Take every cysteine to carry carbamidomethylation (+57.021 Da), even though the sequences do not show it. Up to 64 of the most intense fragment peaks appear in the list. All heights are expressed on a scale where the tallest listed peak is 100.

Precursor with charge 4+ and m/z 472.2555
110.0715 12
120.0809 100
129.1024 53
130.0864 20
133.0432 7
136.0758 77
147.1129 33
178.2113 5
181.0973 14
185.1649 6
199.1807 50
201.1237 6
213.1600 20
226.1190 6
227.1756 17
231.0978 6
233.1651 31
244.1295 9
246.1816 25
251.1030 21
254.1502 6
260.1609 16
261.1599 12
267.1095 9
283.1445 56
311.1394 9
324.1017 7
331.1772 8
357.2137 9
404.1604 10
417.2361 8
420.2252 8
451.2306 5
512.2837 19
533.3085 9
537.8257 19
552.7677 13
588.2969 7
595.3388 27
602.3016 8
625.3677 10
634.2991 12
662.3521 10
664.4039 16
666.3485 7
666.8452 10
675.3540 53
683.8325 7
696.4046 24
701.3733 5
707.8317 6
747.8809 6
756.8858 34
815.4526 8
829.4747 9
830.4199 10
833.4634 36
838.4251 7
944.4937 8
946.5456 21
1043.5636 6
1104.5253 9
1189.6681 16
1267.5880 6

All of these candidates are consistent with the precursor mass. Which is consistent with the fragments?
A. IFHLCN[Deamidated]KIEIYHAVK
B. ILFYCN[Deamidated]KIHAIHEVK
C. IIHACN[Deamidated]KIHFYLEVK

Answer: B

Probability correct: 99%
Matched peaks:
y1	147.1129
y2	246.1816
y4	512.2837
y5	625.3677
y6	696.4046
y7	833.4634
y7^2	417.2361
y8	946.5456
y9^2	537.8257
y10	1189.6681
y10^2	595.3388
y11^2	675.3540
y12^2	756.8858
y13^2	830.4199
b2	227.1756
y1-H2O	129.1024
y1-NH3	130.0864
y3-H2O	357.2137
y7-H2O	815.4526
y11-H2O^2	666.3485
y11-NH3^2	666.8452
b12-NH3^2	747.8809
a2	199.1807
internal LF-CO	233.1651
internal N[Deamidated]K	244.1295
internal LF	261.1599
internal HE	267.1095
internal FY-CO	283.1445
internal FY	311.1394
internal YC	324.1017
internal CN[Deamidated]K	404.1604
internal AIHE	451.2306
H immonium	110.0715
F immonium	120.0809
C(cam) immonium	133.0432
Y immonium	136.0758